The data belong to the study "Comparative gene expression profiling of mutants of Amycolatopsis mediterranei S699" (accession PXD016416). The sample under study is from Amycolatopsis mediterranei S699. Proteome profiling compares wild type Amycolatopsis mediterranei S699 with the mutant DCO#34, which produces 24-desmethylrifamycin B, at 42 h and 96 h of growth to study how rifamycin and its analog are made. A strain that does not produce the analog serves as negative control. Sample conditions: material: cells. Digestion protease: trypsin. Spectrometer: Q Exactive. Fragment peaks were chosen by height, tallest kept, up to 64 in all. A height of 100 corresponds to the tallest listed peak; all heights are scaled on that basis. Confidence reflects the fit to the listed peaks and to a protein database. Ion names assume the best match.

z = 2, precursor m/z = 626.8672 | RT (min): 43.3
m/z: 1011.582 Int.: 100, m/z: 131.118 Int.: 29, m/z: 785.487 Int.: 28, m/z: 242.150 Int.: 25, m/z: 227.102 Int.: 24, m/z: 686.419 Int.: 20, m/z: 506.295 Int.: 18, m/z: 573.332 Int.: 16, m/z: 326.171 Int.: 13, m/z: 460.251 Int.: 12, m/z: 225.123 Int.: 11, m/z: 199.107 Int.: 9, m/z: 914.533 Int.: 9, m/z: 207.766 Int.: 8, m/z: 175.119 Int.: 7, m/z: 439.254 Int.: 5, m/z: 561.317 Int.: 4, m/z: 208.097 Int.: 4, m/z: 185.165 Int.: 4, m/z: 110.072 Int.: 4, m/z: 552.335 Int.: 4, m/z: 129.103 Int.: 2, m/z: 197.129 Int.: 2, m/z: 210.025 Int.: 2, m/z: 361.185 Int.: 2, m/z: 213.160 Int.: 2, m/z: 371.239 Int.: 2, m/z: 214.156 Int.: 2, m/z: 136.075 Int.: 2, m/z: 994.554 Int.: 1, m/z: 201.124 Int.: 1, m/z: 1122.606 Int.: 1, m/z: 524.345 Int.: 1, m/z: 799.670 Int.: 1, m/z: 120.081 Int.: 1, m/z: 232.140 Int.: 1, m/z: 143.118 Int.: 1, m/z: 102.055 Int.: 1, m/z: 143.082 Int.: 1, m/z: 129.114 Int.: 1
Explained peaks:
  175.119 y1 +R
  361.185 y2 +E(cam)
  460.251 y3 +V
  573.332 y4 +L
  686.419 y5 +L
  785.487 y6 +V
  914.533 y7 +E
  1011.582 y8 +P
  506.295 y8(2+)
  242.150 b2 +LQ
  994.554 y8-NH3
  1122.606 y9-NH3
  561.317 y9-H2O(2+)
  225.123 b2-NH3
  214.156 a2
  185.165 int(VL-CO)
  199.107 int(PE-CO)
  213.160 int(VL)
  227.102 int(PE)
  326.171 int(PEV)
  439.254 int(PEVL)
  552.335 int(PEVLL)
  102.055 Imm-E
  129.114 Imm-R
Candidate sequences:
  LQPEVLLVE(cam)R	75%